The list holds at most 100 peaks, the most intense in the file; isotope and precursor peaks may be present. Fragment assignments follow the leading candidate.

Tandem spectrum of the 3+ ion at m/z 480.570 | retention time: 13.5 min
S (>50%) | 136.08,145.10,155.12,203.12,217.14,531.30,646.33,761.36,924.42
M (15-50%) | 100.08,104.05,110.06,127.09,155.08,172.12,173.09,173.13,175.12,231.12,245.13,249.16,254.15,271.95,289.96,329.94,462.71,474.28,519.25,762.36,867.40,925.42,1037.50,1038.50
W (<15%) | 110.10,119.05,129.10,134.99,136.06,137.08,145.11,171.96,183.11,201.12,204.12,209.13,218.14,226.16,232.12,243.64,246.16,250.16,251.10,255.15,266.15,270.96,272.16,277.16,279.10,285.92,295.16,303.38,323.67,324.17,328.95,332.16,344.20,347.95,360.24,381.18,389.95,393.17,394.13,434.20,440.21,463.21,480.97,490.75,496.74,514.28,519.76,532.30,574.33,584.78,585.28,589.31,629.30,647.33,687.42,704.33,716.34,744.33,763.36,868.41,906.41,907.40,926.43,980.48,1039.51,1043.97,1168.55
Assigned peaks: Imm-M = 104.05; Imm-Y = 136.08; Imm-Y isotope = 137.08; a2 = 145.10; b2-18 = 155.08; b2 = 173.09; int. TV-28 = 173.13; y1 = 175.12; int. TV-18 = 183.11; int. TV = 201.12; int. VM-28 = 203.12; int. VM-28 isotope = 204.12; int. ML-28 = 217.14; int. ML-28 isotope = 218.14; int. VM = 231.12; int. VM isotope = 232.12; int. ML = 245.13; int. LY-28 = 249.16; int. LY-28 isotope = 250.16; int. YD-28 = 251.10; b3-18 = 254.15; b3-18 isotope = 255.15; y4^2+ = 266.15; b3 = 272.16; int. LY = 277.16; int. YD = 279.10; y5^2+ = 323.67; y5^2+ isotope = 324.17; int. TVM = 332.16; int. VML = 344.20; y2 = 360.24; y6^2+ = 381.18; int. YDD = 394.13; y7^2+ = 462.71; y7^2+ isotope = 463.21; y3 = 474.28; y4-17 = 514.28; y8^2+ = 519.25; y8^2+ isotope = 519.76; y4 = 531.30; y4 isotope = 532.30; y9^2+ = 584.78; y9^2+ isotope = 585.28; y5-17 = 629.30; y5 = 646.33; y5 isotope = 647.33; y6-17 = 744.33; y6 = 761.36; y6 isotope = 762.36; y6 2nd isotope = 763.36; y7-18 = 906.41; y7-17 = 907.40; y7 = 924.42; y7 isotope = 925.42; y7 2nd isotope = 926.43; y8 = 1037.50; y8 isotope = 1038.50; y8 2nd isotope = 1039.51; y9 = 1168.55
Best candidate: ATVMLYDDGNK(cam)R
Match confidence: 90%
Modifications: carbamidomethylation on K11; Chemical formula: C60H98N18O21S; Monoisotopic mass: 1438.6875 Da; Explained intensity: 77%; Source protein: Vasodilator-stimulated phosphoprotein (VASP, P50552); Measured neutral mass: 1438.688 Da; Residues whose order the peaks leave open: A1-T2

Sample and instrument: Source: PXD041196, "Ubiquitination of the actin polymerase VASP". The biological material was derived from Homo sapiens. Myc-VASP immunoprecipitated from HEK293 cells, SDS-PAGE band excised, reduced, alkylated, in-gel digested with ArgC or trypsin, C18 desalted; Easy nLC 1200 with PepMap C18, 45 min gradient, Q Exactive HF DDA top15 HCD. Experimental condition: strain: HEK293; material: immunoprecipitated Myc-VASP gel band; genotype: overexpression of Myc-tagged human VASP; treatment: MG-132; dose: 10 µM; time: 1 h; extract: Myc immunoprecipitation. Protease: trypsin. Instrument: Q Exactive HF, HCD.